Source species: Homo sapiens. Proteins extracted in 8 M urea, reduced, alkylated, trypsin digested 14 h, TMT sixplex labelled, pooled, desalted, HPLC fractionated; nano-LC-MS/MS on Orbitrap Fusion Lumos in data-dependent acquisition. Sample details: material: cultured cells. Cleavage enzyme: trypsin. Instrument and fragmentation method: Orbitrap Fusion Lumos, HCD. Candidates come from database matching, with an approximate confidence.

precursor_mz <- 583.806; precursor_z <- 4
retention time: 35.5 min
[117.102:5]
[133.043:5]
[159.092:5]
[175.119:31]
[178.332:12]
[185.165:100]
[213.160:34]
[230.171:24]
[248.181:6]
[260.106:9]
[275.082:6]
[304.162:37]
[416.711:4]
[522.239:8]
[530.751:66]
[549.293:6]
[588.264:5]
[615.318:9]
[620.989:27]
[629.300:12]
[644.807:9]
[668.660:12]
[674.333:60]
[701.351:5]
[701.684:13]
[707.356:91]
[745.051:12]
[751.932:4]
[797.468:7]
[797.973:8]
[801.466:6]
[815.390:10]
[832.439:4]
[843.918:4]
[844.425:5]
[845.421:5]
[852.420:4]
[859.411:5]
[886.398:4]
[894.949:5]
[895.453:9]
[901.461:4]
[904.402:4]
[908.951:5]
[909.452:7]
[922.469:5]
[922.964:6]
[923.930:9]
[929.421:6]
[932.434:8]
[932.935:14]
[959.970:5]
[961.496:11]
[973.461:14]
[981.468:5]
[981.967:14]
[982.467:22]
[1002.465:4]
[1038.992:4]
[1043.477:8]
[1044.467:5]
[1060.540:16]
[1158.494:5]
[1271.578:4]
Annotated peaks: 175.12 (y1) | 304.16 (y2) | 416.71 (y6 2+) | 530.75 (y8 2+) | 588.26 (y9 2+) | 644.81 (y10 2+) | 549.29 (y11 3+) | 620.99 (y13 3+) | 674.33 (y14 3+) | 1060.54 (y15 2+) | 707.36 (y15 3+) | 745.05 (y16 3+) | 213.16 (b2) | 629.30 (y5-NH3) | 929.42 (y7-NH3) | 1043.48 (y8-NH3) | 522.24 (y8-NH3 2+) | 1158.49 (y9-NH3) | 1271.58 (y10-NH3) | 922.47 (y13-NH3 2+) | 185.17 (a2) | 260.11 (int VC[Carbamidomethyl]) | 275.08 (int C[Carbamidomethyl]N) | 133.04 (imm C(cam)) | 159.09 (imm W) | 230.17 (tag ion) | 922.96 (y13-NH3 2+ 13C)
Peptide: VIVC[Carbamidomethyl]NTK[TMT6plex]LDNNWGREER
Reliability: firm, 99%
Next best: nothing close
Molecular formula: C96[13C]4H163N30[15N]O31S; Bond coverage: 11 of 16; Source protein: Galectin-3 (LGALS3, P17931); Protein positions: 170-186; Taxon: Homo sapiens; Observed mass: 2331.195 Da